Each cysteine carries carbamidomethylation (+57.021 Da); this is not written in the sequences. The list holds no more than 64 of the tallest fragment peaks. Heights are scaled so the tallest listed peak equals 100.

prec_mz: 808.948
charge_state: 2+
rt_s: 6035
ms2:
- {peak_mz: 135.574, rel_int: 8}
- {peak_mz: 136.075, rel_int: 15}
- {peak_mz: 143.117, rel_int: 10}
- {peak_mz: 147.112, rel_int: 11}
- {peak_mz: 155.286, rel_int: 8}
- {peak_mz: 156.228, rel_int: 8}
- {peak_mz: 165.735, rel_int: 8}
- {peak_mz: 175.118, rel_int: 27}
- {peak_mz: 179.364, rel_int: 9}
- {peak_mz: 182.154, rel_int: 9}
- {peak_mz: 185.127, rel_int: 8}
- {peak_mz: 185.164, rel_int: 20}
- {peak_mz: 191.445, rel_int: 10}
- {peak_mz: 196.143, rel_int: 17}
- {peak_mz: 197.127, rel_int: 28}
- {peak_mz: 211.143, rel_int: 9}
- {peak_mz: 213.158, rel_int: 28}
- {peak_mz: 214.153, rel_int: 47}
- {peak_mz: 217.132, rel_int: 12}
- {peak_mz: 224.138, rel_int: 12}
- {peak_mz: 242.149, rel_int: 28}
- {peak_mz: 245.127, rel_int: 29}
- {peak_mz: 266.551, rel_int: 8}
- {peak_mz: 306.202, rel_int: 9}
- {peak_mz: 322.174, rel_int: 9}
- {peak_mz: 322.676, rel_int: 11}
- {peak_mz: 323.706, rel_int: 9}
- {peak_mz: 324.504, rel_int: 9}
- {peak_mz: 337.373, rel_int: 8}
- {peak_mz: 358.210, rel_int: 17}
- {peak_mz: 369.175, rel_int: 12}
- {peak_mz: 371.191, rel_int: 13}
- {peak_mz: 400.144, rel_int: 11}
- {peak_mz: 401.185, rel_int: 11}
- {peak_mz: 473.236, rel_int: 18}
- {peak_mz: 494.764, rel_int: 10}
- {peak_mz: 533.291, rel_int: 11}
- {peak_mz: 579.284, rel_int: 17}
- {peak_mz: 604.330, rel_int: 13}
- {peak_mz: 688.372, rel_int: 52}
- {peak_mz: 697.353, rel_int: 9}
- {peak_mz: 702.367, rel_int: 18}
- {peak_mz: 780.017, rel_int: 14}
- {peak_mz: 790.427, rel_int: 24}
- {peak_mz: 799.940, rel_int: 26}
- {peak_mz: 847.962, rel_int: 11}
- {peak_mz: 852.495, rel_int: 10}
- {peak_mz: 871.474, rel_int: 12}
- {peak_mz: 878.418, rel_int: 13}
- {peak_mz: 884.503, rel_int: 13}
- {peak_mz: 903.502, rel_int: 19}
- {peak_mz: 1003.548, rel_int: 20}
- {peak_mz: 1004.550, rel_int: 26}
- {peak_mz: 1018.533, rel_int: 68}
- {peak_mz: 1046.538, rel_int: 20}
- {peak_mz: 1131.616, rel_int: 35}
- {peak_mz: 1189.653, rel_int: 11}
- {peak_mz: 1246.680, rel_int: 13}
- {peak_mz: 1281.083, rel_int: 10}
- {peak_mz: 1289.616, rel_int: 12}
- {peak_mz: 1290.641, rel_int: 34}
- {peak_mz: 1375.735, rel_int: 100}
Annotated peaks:
147.112 → y1 +K
533.291 → y5
604.330 → y6 +A
790.427 → y8 +SV
903.502 → y9 +I
1018.533 → y10 +D
1131.616 → y11 +I
1375.735 → y13 +PF
688.372 → y13^2+
242.149 → b2 +QL
224.138 → b2-H2O
322.174 → b3-NH3
697.353 → b6-NH3
214.153 → a2
799.940 → p-H2O^2+
211.143 → internal LP
217.132 → internal PF-CO
245.127 → internal PF
358.210 → internal LPF
473.236 → internal PFID
Plausible peptides: {"QLPFIDISVAVATDK": "99%"}
Mods: none | Calculated mass: 1615.8821 Da | Share of listed intensity explained: 49% | Backbone bonds with an ion: 8 of 14 | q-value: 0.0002 | Species: Homo sapiens | Neutral mass: 1615.881 Da | Residues the ladder does not order: Q1-L2, P3-F4, S8-V9, V11-D14

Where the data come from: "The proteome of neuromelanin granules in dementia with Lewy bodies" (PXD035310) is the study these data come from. Sample organism: Homo sapiens. Enzymatic digestion was performed using trypsin. Instrument: Orbitrap Fusion Lumos, HCD.